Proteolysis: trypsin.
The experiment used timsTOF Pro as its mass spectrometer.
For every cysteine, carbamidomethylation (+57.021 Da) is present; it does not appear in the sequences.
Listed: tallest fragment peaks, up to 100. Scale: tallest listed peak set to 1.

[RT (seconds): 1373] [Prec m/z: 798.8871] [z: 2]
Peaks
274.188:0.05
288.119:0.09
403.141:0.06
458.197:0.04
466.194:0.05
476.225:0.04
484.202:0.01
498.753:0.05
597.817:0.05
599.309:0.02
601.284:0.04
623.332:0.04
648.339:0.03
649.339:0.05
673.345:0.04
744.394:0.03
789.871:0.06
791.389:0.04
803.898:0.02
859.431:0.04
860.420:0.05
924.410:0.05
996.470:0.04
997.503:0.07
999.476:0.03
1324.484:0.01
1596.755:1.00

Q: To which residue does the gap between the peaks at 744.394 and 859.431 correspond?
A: Gap 115.037: aspartate (D), residue mass 115.027.

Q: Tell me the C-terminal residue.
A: Arginine, i.e. R.

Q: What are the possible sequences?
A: DGETVVHDAVQGDVR
Confidence: 0.99

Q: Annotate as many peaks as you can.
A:
288.119 int. GET
789.871 p-18(2+)
403.141 b4
274.188 y2
924.410 b9
498.753 y9(2+)
597.817 y11(2+)
601.284 b6
859.431 y8
648.339 y12(2+)
744.394 y7
484.202 b5-18

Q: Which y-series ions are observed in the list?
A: y2, y7, y8, y9, y11 and y12.

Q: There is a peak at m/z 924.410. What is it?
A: Peak at m/z 924.410, assigned b9: the first 9 residues (DGETVVHDA), charge 1+.